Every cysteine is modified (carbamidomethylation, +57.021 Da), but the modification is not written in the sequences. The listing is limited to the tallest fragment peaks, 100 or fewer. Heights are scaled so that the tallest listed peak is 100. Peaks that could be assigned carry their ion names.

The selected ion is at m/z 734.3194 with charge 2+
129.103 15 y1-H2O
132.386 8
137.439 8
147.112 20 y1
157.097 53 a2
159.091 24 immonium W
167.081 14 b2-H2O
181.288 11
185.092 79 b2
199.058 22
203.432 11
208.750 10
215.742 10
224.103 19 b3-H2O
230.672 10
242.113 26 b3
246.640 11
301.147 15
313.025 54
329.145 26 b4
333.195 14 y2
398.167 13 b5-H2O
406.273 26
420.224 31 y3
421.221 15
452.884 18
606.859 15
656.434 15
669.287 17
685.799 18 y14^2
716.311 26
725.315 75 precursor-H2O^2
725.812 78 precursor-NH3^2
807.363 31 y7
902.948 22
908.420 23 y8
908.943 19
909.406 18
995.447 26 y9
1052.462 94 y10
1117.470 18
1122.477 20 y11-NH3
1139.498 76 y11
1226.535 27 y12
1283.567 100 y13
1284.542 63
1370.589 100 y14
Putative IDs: {"PSGSSGSTNTGDSWK": "99%"}
Mods: none | Formula: C59H90N18O26 | Error: -2.1 ppm | Backbone bonds with an ion: 11 of 14 | Protein: Pleckstrin homology domain-containing family G member 5 (PLEKHG5, O94827) | Residues: 229-243 | Measured neutral mass: 1466.624 Da | Order not fixed by the main ion series: N9-D12

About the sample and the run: The biological material was derived from Homo sapiens. Precursor fragmentation: HCD.